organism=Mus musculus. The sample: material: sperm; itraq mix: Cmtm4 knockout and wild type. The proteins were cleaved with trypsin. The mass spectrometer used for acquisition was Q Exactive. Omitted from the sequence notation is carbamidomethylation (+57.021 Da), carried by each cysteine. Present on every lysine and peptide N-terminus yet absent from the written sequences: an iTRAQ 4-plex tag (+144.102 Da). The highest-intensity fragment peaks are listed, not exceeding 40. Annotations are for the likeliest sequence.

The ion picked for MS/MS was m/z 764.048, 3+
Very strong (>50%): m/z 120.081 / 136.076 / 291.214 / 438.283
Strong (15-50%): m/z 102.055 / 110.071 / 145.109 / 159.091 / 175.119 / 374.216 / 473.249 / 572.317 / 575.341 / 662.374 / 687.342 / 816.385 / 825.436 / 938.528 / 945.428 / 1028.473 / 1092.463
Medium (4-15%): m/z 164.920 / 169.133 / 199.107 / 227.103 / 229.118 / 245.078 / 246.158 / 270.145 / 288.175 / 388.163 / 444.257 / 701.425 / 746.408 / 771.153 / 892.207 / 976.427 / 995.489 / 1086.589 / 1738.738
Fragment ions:
- y1, 291.214
- y2, 438.283
- y3, 575.341
- y3++, 288.175
- y4, 662.374
- y5, 825.436
- y6, 938.528
- b1, 246.158
- b2, 374.216
- b4, 572.317
- b5, 687.342
- b6, 816.385
- b7, 945.428
- b8, 1092.463
- PT internal, 199.107
- DE internal, 245.078
- YSH internal, 388.163
- imm E, 102.055
- imm H, 110.071
- imm F, 120.081
- imm Y, 136.076
- intact tag, 145.109
Proposed peptide: TQPTDEEM(ox)LFIYSHFK
Certainty: 0.99
PTMs: oxidation on M8 | Elemental formula: C99[13C]6H156N22[15N]2O31S | Theoretical neutral mass: 2289.1231 Da | Matched intensity: 74% | Source protein: Acyl-CoA-binding protein (Dbi, P31786) | Residues: 18-33 | Taxon: Mus musculus | Observed mass: 2289.122 Da | Residues whose order the peaks leave open: P3-T4, L9-F10